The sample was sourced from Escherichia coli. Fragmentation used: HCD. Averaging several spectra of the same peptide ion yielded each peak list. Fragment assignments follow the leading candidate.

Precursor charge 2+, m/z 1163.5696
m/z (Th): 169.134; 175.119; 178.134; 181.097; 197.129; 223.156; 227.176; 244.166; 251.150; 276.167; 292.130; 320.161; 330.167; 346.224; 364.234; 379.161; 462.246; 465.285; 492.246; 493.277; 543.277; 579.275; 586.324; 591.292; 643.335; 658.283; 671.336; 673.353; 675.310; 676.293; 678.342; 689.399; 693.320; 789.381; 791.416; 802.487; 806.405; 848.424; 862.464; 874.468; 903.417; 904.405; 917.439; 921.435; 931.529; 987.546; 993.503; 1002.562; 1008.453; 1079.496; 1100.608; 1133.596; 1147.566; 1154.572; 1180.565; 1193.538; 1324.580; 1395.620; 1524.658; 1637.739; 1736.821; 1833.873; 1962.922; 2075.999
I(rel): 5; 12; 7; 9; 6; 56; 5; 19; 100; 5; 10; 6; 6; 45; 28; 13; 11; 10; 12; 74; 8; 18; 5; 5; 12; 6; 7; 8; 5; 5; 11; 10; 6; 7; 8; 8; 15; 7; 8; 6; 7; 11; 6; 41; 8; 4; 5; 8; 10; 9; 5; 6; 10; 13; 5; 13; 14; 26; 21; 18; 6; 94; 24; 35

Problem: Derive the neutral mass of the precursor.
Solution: By the relation M = (m/z − 1.00728) × 2, M is 2325.125 Da.

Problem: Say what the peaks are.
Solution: y1 +R 175.119, y2 +T 276.167, y3 +W 462.246, y4 +E 591.292, y6 +SL 791.416, y7 +G 848.424, y8 +C[Carbamidomethyl] 1008.453, y9 +A 1079.496, y10 +N 1193.538, y11 +M 1324.580, y12 +A 1395.620, y13 +E 1524.658, y14 +L 1637.739, y15 +V 1736.821, y16 +P 1833.873, y16^2 917.439, y17 +E 1962.922, y18 +L 2075.999, b2 +HL 251.150, b3 +L 364.234, b4 +E 493.277, b6 +PV 689.399, b7 +L 802.487, b8 +E 931.529, b9 +A 1002.562, b10 +M 1133.596, b3-H2O 346.224, a2 223.156, a4 465.285, p-H2O^2 1154.572, int. PV-CO 169.134, int. PV 197.129, int. LL 227.176, int. SLE 330.167

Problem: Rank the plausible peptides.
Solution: HLLEPVLEAMNAC[Carbamidomethyl]GSLEWTR
Reliability: 0.99

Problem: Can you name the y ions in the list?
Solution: y1, y2, y3, y4, y6, y7, y8, y9, y10, y11, y12, y13, y14, y15, y16, y17 and y18.

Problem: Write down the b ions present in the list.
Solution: b2, b3, b4, b6, b7, b8, b9 and b10.